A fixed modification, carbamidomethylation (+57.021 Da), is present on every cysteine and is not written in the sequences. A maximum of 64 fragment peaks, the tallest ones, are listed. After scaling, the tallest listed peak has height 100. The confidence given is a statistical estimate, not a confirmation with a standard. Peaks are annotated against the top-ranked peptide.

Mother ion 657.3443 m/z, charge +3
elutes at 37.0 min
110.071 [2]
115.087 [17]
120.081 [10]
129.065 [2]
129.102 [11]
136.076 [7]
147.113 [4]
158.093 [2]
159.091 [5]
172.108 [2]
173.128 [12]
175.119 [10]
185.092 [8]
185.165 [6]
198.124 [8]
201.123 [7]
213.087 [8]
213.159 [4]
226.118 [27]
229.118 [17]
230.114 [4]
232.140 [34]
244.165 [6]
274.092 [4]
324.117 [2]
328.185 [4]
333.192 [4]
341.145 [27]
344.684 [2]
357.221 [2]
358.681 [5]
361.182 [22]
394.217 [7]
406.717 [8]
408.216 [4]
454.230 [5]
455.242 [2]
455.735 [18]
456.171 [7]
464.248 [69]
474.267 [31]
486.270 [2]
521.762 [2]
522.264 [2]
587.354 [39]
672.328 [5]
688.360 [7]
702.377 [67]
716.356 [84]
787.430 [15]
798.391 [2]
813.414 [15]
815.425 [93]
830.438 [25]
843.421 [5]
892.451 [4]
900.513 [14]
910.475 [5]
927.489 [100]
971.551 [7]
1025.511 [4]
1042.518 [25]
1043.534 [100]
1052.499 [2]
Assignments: 175.119 = y1 | 232.140 = y2 | 361.182 = y3 | 474.267 = y4 | 587.354 = y5 | 702.377 = y6 | 830.438 = y7 | 927.489 = y8 | 464.248 = y8^2 | 1042.518 = y9 | 521.762 = y9^2 | 201.123 = b2 | 357.221 = b3 | 486.270 = b4 | 716.356 = b6 | 358.681 = b6^2 | 815.425 = b7 | 408.216 = b7^2 | 1043.534 = b9 | 158.093 = y1-17 | 813.414 = y7-17 | 406.717 = y7-18^2 | 455.242 = y8-18^2 | 455.735 = y8-17^2 | 798.391 = b7-17 | 173.128 = a2 | 688.360 = a6 | 787.430 = a7 | 185.092 = int. DP-28 | 185.165 = int. VI-28 | 198.124 = int. PQ-28 | 213.087 = int. DP | 213.159 = int. VI | 226.118 = int. PQ | 229.118 = int. EV | 328.185 = int. VID | 341.145 = int. DPQ | 454.230 = int. IDPQ | 456.171 = int. DPQD | 522.264 = y9^2 13C
Ranked matches:
* SIRETEVIDPQDLLEGR (confident, 99%)
PTMs: none
Theoretical neutral mass: 1969.0116 Da
Matched intensity: 87%
From protein: Syndecan-4 (SDC4, P31431)
Taxon: Homo sapiens
Measured neutral mass: 1969.011 Da

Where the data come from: The sample is from Homo sapiens. MS/MS fragmentation: HCD.